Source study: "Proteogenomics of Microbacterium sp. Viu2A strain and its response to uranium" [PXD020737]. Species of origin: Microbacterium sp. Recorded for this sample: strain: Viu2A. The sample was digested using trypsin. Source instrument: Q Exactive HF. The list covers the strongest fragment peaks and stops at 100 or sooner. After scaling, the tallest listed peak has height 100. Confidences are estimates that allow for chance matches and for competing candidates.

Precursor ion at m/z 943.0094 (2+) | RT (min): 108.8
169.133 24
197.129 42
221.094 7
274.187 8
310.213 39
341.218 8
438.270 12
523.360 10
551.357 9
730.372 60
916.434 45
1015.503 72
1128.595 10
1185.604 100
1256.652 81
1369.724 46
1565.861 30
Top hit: YGVPVLAGIVADTPEEVR (very strong, 99%)
Mods: none | Formula: C85H137N21O27 | Monoisotopic mass: 1883.9993 Da | Bonds covered: 10 of 17 | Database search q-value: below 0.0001 | Protein match: Succinate--CoA ligase [ADP-forming] subunit beta (sucC, A0AAD3X1V0) | Position in protein: 15-32 | Neutral mass: 1884.004 Da | Order not fixed by the main ion series: Y1-G2, P4-V5, A11-D12, T13-E16, V17-R18
Annotation: y2 at 274.19 | y6 at 730.37 | y8 at 916.43 | y9 at 1015.50 | y10 at 1128.60 | y11 at 1185.60 | y12 at 1256.65 | y13 at 1369.72 | y15 at 1565.86 | b2 at 221.09 | internal VP-CO at 169.13 | internal VP at 197.13 | internal PVL at 310.21 | internal VLAG at 341.22 | internal PVLAG at 438.27 | internal PVLAGI at 551.36